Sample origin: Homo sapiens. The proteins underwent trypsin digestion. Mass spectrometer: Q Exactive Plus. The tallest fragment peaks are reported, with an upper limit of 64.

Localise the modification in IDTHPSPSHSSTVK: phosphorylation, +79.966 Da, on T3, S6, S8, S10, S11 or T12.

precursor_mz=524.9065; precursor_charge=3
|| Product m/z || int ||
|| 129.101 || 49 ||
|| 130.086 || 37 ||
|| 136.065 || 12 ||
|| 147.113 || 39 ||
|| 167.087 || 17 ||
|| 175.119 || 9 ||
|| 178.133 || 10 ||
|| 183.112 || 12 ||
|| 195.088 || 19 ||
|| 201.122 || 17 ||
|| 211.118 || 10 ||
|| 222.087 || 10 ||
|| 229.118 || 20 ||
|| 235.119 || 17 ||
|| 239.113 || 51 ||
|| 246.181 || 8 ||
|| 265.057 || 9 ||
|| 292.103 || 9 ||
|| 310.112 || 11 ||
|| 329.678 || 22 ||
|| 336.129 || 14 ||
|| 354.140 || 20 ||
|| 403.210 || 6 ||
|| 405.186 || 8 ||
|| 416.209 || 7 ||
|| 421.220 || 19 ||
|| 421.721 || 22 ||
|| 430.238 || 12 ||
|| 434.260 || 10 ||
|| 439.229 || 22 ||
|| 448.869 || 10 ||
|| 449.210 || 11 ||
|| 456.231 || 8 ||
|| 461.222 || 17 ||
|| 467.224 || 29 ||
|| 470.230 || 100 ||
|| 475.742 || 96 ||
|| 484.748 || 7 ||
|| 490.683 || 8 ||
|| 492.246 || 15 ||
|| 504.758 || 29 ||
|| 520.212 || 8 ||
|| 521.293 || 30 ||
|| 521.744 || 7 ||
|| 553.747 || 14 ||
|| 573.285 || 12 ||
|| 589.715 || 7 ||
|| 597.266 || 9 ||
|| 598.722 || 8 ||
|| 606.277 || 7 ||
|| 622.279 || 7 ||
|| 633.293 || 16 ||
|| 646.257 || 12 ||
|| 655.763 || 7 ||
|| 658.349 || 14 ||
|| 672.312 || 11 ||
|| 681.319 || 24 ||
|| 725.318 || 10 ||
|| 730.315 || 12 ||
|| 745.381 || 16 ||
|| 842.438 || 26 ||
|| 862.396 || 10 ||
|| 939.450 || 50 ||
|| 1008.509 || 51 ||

It is S6, and not S8, that fits y8(2+) at 421.721, y7 at 745.381 and y8 at 842.438. On the basis of b4 at 467.224, y10(2+) at 553.747 and y11(2+) at 622.279, the site that fits is S6, not T3. There is a fit between y8(2+) at 421.721, y5 at 521.293 and y8 at 842.438 and S6, and none between y8(2+) at 421.721, y5 at 521.293 and y8 at 842.438 and S10. Position of the modification: S6. Written out: IDTHPS[Phospho]PSHSSTVK.

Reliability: high, 99%
Fragment ions: y1-H2O = 129.101; y1-NH3 = 130.086; y1 = 147.113; a2 = 201.122; b2 = 229.118; y2 = 246.181; y6(2+) = 329.678; int DTH-H2O = 336.129; int DTH = 354.140; y8(2+) = 421.721; y4 = 434.260; a4 = 439.229; y12(3+) = 448.869; b4-H2O = 449.210; y9-H3PO4(2+) = 456.231; b4 = 467.224; prec-H3PO4(3+) = 492.246; y10-H3PO4(2+) = 504.758; y5 = 521.293; y10(2+) = 553.747; y11-H3PO4(2+) = 573.285; int PSHSST = 597.266; y11(2+) = 622.279; b6-H3PO4 = 633.293; y6 = 658.349; y13-H3PO4(2+) = 681.319; y13(2+) = 730.315; y7 = 745.381; y8 = 842.438; y10-H3PO4 = 1008.509